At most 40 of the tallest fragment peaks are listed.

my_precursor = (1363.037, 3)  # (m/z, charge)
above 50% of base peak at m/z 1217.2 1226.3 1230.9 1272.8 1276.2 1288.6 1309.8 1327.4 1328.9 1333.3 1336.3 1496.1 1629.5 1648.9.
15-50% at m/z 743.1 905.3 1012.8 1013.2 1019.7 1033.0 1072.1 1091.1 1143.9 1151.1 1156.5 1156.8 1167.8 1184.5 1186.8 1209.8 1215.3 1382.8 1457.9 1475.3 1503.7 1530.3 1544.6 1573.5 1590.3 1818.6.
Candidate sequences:
1. VASNEAEQLGDLTTLANPEVVPAIISAVENQFFSQKKK at M+1, doubtful, 15%
2. VASN[Deamidated]EAEQLGDLTTLANPEVVPAIISAVENQFFSQKKK, doubtful, 10%
3. VASNEAEQLGDLTTLAN[Deamidated]PEVVPAIISAVENQFFSQKKK, doubtful, 10%
4. VASNEAEQLGDLTTLANPEVVPAIISAVEN[Deamidated]QFFSQKKK, doubtful, 5%
Deamidation and a 13C precursor both add about 1 Da.
Observed mass: 4086.089 Da (M+1 peak)
Fragment matches, taking the likeliest candidate:
b24++: 1217.2
y23++: 1272.8
y11: 1382.8
b29-H2O++: 1457.9
y28++: 1544.6
y30++: 1629.5

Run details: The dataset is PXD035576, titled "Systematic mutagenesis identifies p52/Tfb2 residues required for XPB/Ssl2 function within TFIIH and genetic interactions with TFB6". The sample under study is from Saccharomyces cerevisiae. The sample: material: Rad3-protein A immunoprecipitate (TFIIH) from whole-cell extract; medium: CSM minus leucine; extract: IgG pull-down, TEV elution, trypsin digest. Digestion: trypsin. For these measurements the instrument was Orbitrap Eclipse. MS2 resolution: low (0.5 m/z tolerance).